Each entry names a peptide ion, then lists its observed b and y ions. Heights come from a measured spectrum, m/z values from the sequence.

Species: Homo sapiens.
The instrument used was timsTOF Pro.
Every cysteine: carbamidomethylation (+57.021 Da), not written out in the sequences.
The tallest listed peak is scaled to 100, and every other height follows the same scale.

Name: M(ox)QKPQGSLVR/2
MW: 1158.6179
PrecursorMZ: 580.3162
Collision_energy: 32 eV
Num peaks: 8
276.101 31 b2
404.196 29 b3
474.303 36 y4
531.325 20 y5
659.383 23 y6
756.436 100 y7
884.531 33 y8
1012.590 7 y9

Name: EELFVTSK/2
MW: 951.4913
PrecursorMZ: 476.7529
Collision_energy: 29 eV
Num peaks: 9
234.145 45 y2
259.092 55 b2
335.193 65 y3
372.177 37 b3
434.261 51 y4
519.245 17 b4
581.329 100 y5
694.413 37 y6
823.456 33 y7

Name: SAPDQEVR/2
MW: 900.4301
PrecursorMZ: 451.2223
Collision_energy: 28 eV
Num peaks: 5
403.230 65 y3
531.289 49 y4
646.315 100 y5
743.368 41 y6
814.405 50 y7

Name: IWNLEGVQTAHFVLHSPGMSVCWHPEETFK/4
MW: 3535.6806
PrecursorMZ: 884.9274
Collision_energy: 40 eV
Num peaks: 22
300.171 81 b2
395.229 45 y3
414.214 100 b3
524.271 55 y4
527.298 55 b4
617.271 56 y9 2+
653.314 53 y5
656.340 49 b5
713.362 50 b6
750.367 41 y6
804.353 39 y13 2+
852.879 57 y14 2+
887.426 40 y7
964.925 53 y16 2+
1021.467 67 y17 2+
1073.505 22 y8
1152.583 44 b21 2+
1213.064 43 y20 2+
1232.599 30 b22 2+
1299.107 48 y22 2+
1332.604 30 y10
1442.694 30 b25 2+

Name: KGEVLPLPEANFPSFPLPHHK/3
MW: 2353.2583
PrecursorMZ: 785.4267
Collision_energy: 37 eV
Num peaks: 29
284.172 27 y2
315.166 40 b3
414.235 16 b4
438.248 44 y7 2+
482.279 39 b9 2+
517.798 35 b10 2+
518.283 27 y4
527.319 39 b5
530.290 90 y9 2+
574.819 38 b11 2+
603.825 50 y10 2+
624.372 21 b6
631.367 26 y5
648.353 32 b12 2+
728.420 100 y6
737.456 50 b7
760.886 36 y13 2+
809.412 22 y14 2+
875.489 17 y7
962.521 57 y8
963.551 36 b9
1034.588 25 b10
1036.054 24 b19 2+
1059.573 49 y9
1148.631 29 b11
1206.642 29 y10
1295.699 30 b12
1320.685 19 y11
1391.722 6 y12

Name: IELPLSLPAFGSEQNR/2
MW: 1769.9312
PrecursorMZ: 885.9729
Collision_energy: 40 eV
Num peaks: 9
453.271 40 b4
566.355 99 b5
653.387 100 b6
690.317 43 y6
766.471 64 b7
1005.475 47 y9
1118.559 60 y10
1205.591 54 y11
1415.728 27 y13

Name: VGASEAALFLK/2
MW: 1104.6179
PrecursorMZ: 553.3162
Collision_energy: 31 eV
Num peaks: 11
228.134 65 b3
260.197 85 y2
407.265 56 y3
520.349 84 y4
591.386 100 y5
662.424 59 y6
791.466 35 y7
846.436 26 b9
878.498 64 y8
949.535 57 y9
1006.557 37 y10

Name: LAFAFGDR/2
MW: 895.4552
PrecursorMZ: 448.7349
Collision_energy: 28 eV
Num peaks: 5
347.167 85 y3
494.236 57 y4
565.273 100 y5
712.341 87 y6
783.378 96 y7

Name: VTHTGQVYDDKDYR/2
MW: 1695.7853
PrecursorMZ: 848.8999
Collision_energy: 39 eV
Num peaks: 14
338.182 61 y2
439.230 68 b4
453.209 71 y3
581.304 68 y4
624.310 68 b6
696.331 7 y5
723.378 45 b7
811.358 99 y6
974.421 37 y7
1073.490 8 y8
1116.496 15 b10
1258.570 100 y10
1359.618 34 y11
1522.681 12 b13

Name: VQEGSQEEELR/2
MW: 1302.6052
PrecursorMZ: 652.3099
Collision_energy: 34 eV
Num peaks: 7
288.203 45 y2
546.288 64 y4
675.331 31 y5
803.389 65 y6
890.421 37 y7
947.443 49 y8
1076.485 100 y9

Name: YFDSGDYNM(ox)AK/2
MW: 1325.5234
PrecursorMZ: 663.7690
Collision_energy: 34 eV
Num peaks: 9
311.139 60 b2
426.166 100 b3
479.228 41 y4
642.292 42 y5
757.319 54 y6
814.340 84 y7
901.372 90 y8
1016.399 94 y9
1163.467 51 y10

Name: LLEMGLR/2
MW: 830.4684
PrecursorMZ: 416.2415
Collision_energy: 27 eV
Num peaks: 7
227.175 12 b2
288.203 29 y2
345.224 17 y3
356.218 12 b3
476.265 56 y4
605.308 100 y5
718.392 90 y6

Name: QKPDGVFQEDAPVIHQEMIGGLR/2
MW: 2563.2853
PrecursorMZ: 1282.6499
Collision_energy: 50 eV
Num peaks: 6
515.330 100 y5
646.370 63 y6
1040.531 9 y9
1153.615 41 y10
1215.564 55 b11
1420.773 42 y13